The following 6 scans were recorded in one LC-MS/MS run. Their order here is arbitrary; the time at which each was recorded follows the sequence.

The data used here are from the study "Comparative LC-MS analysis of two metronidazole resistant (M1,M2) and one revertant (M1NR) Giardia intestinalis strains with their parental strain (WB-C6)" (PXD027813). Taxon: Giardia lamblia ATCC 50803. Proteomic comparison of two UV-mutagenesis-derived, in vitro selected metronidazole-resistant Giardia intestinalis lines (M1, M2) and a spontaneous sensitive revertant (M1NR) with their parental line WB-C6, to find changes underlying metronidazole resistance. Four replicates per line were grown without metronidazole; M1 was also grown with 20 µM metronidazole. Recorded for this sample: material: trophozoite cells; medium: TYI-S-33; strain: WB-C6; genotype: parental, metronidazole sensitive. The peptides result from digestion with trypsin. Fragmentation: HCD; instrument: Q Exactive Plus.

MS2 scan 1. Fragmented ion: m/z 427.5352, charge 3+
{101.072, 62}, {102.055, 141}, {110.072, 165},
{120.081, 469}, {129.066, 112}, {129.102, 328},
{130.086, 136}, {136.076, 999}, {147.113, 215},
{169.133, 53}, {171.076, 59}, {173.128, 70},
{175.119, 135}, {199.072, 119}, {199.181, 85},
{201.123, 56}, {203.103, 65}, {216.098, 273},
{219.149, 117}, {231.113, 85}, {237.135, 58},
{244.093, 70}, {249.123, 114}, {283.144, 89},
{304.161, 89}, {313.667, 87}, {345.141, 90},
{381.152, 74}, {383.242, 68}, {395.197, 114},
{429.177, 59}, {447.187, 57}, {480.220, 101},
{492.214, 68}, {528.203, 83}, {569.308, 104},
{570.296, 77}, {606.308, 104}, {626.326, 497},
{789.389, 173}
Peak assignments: y1 (147.11), y3 (383.24), y5 (569.31), y6 (626.33), y6^2+ (313.67), y7 (789.39), y7^2+ (395.20), b2 (216.10), b3 (345.14), b4 (492.21), y1-H2O (129.10), y1-NH3 (130.09), b2-NH3 (199.07), internal-HV (237.14), internal-NE (244.09), internal-GGEH (381.15), immonium E (102.06), immonium H (110.07), immonium F (120.08), immonium Y (136.08)
Sequence: TNEFYGGEHVK
Reliability: near certain
RT (min): 28.2

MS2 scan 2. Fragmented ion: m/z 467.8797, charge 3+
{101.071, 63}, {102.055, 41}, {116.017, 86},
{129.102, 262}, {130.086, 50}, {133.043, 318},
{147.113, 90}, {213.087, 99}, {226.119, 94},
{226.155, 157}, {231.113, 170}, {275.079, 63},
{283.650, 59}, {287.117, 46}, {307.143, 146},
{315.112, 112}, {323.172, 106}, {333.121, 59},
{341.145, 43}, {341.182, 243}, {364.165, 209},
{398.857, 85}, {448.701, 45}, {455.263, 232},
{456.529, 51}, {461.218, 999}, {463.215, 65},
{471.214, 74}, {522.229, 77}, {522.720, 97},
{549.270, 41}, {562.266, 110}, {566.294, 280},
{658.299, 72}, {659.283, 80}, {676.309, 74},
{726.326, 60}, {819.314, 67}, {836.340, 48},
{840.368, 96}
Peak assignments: y1 (147.11), y2 (307.14), y3 (364.17), y4 (461.22), y4^2+ (231.11), y5 (562.27), y6 (676.31), y7 (836.34), b2 (226.16), b3 (341.18), b5 (566.29), b5^2+ (283.65), b6 (726.33), b7 (840.37), b8^2+ (471.21), y1-H2O (129.10), y1-NH3 (130.09), y6-H2O (658.30), y6-NH3 (659.28), y7-NH3 (819.31), y9-H2O^2+ (522.23), y9-NH3^2+ (522.72), b3-H2O (323.17), b5-NH3 (549.27), internal-PD (213.09), internal-PQ (226.12), internal-C[Carbamidomethyl]N (275.08), internal-PGC[Carbamidomethyl] (315.11), internal-DPQ (341.15), immonium Q (101.07), immonium C(cam) (133.04)
Sequence: KPDPQC[Carbamidomethyl]NTPGC[Carbamidomethyl]K
Reliability: near certain
RT (min): 9.1

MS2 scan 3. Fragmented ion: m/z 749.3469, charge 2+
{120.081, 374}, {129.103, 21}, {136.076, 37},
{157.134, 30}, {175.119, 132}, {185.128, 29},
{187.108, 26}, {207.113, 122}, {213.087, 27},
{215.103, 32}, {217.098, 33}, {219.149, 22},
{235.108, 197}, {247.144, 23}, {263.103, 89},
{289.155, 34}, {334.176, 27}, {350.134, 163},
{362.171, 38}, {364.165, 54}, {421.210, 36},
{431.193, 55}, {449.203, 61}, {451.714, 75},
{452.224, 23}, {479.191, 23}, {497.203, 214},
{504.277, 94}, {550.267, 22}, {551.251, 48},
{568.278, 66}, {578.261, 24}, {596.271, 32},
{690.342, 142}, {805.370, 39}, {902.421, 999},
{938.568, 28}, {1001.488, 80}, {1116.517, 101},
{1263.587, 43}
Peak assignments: y1 (175.12), y4 (504.28), y6 (690.34), y7 (805.37), y8 (902.42), y8^2+ (451.71), y9 (1001.49), y10 (1116.52), y11 (1263.59), b2 (235.11), b4 (497.20), b5 (596.27), b2-H2O (217.10), b3-H2O (364.17), b4-H2O (479.19), b5-H2O (578.26), a2 (207.11), a5 (568.28), internal-DV-CO (187.11), internal-PD (213.09), internal-DV (215.10), internal-FD (263.10), internal-SFD (350.13), internal-FDV (362.17), internal-SFDV (449.20), immonium F (120.08)
Sequence: FSFDVPDADTIDR
Reliability: near certain
RT (min): 82.3

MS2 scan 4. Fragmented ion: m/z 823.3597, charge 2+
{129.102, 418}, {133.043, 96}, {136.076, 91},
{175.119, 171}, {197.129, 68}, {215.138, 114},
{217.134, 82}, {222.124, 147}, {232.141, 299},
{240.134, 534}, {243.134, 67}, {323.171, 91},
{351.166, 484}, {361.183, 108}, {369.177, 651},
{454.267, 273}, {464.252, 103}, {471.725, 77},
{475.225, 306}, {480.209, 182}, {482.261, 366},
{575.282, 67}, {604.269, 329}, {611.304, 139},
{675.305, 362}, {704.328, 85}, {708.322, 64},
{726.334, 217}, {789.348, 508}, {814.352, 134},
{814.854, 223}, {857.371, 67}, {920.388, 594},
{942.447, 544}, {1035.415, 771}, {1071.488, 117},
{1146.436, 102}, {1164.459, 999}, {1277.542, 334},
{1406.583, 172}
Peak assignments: y1 (175.12), y2 (232.14), y3 (361.18), y4 (475.23), y5 (604.27), y6 (675.31), y7 (789.35), y8 (920.39), y9 (1035.42), y10 (1164.46), y11 (1277.54), y12 (1406.58), b2 (240.13), b3 (369.18), b4 (482.26), b5 (611.30), b6 (726.33), b7 (857.37), b2-H2O (222.12), b3-H2O (351.17), b4-H2O (464.25), b6-H2O (708.32), a4 (454.27), precursor-H2O^2+ (814.35), precursor-NH3^2+ (814.85), internal-EI-CO (215.14), internal-EI (243.13)
Sequence: [Gln->pyro-Glu]-QKEIEDMNAENEGR
Reliability: near certain
Further peaks fit a co-eluting peptide: FPTTQEPPENQAMR (2+), giving b5 (575.28), b6 (704.33), y8 (942.45), y9 (1071.49)
RT (min): 45.5

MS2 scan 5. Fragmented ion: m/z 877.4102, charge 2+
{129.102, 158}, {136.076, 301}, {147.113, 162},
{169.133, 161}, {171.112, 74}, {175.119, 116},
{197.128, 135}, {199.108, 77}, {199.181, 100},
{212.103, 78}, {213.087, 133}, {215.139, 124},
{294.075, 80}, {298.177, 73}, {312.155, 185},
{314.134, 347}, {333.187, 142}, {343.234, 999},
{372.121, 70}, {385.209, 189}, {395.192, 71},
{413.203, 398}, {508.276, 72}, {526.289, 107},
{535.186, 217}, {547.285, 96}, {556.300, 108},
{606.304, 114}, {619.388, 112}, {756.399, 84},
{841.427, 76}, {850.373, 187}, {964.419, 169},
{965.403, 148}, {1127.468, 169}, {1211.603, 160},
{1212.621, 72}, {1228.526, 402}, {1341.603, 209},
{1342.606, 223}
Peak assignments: y1 (175.12), y3 (333.19), y5 (547.29), y8 (850.37), y9 (964.42), y10 (1127.47), y11 (1228.53), y12 (1341.60), b2 (199.11), b3 (314.13), b4 (413.20), b5 (526.29), b4-H2O (395.19), b5-H2O (508.28), a2 (171.11), a4 (385.21), internal-IT-H2O (197.13), internal-PD (213.09), internal-IT (215.14), internal-PDV (312.16), immonium Y (136.08), y12 isotope (1342.61)
Sequence: TPDVITYNGMDVDSAR
Reliability: near certain
RT (min): 66.2

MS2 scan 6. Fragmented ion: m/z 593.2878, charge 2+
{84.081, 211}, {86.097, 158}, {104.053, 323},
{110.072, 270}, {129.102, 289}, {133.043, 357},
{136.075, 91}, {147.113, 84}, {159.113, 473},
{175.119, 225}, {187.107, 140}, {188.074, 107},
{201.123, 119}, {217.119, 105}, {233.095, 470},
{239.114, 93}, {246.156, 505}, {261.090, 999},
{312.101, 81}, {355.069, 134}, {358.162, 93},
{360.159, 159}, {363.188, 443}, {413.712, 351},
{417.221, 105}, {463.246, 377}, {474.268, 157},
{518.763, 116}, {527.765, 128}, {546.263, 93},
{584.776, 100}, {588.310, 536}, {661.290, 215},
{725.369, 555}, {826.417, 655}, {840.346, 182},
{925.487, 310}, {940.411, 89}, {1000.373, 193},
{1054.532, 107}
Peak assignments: y1 (175.12), y2 (246.16), y4 (474.27), y5 (588.31), y6 (725.37), y6^2+ (363.19), y7 (826.42), y7^2+ (413.71), y8 (925.49), y8^2+ (463.25), y9 (1054.53), y9^2+ (527.77), b2 (261.09), b3 (360.16), b8 (940.41), y9-H2O^2+ (518.76), a2 (233.10), precursor-NH3^2+ (584.78), internal-VT (201.12), internal-TH (239.11), immonium M (104.05), immonium H (110.07)
Sequence: MEVTHNVEAR
Reliability: near certain
RT (min): 19.9